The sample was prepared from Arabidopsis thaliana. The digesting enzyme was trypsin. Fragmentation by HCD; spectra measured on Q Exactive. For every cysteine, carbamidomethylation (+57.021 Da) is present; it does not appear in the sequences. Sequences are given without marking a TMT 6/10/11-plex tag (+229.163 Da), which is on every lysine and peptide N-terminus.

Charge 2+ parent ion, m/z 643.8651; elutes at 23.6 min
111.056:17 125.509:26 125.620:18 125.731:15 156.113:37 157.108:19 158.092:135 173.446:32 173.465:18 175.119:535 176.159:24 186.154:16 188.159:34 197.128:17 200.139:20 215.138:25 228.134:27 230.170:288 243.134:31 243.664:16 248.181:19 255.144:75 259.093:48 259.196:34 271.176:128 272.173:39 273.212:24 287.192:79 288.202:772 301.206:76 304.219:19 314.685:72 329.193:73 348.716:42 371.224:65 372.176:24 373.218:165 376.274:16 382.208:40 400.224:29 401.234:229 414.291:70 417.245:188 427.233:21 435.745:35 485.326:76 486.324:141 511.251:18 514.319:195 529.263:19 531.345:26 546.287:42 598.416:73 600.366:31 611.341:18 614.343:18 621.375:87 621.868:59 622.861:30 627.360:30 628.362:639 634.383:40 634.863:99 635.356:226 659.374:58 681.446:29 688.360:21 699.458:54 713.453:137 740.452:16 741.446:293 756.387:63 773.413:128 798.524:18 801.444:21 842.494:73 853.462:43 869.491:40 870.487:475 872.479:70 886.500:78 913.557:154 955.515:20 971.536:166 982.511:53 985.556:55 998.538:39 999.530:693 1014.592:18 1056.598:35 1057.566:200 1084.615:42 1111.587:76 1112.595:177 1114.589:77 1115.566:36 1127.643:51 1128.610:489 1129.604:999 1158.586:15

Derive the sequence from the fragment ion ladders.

With m/z 643.8651 and charge 2+, the precursor has a neutral mass of 1285.716 Da.

y series | from C-terminus | start H2O + H+ (19.018):
y1 175.119: +156.101 = R
y2 288.202: +113.083 = L/I
y3 417.245: +129.043 = E
y4 546.287: +129.042 = E
y5 659.374: +113.087 = L/I
y6 773.413: +114.039 = N
y7 886.500: +113.087 = L/I
From the end of the y ladder to the whole peptide (MH+): 400.22 = a gap consistent with G + N, after taking off the terminal +229.16

From the N-terminus, the b series, with one proton (1.007) as its origin:
b1 287.192: +286.185 = G with the terminal +229.16
b2 401.234: +114.042 = N
b3 514.319: +113.085 = L/I
b4 628.362: +114.043 = N
b5 741.446: +113.084 = L/I
b6 870.487: +129.041 = E
b7 999.530: +129.043 = E
From the end of the b ladder to the whole peptide (MH+, less water): 269.18 = a gap consistent with L/I + R

Calculated mass 1285.719 Da; matched peptide GNINIEELR. Caveat: nothing in these steps tells L from I.

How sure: very strong
Matched peaks: y1-H2O 157.108, y1-NH3 158.092, y1 175.119, int NI-CO 200.139, int IE-CO 215.138, int NI 228.134, whole tag 230.170, int IE 243.134, int EE 259.093, a1 259.196, y2-NH3 271.176, b1 287.192, y2 288.202, int IEE 372.176, b2 401.234, y3 417.245, a3 486.324, b3 514.319, y4-NH3 529.263, y4 546.287, a4 600.366, b4-NH3 611.341, b4 628.362, prec-H2O++ 634.863, prec-NH3++ 635.356, y5 659.374, a5 713.453, b5 741.446, y6-NH3 756.387, y6 773.413, a6 842.494, b6-NH3 853.462, b6 870.487, y7 886.500, a7 971.536, b7-NH3 982.511, b7 999.530
Apparently also in the isolation window: AIALTVDTPR/2 at m/z 643.39, with y2 272.173, y3 373.218, b2 414.291, b3 485.326, b4 598.416, y6 688.360, b5 699.458, b6 798.524, y7 801.444, y8 872.479, b7 913.557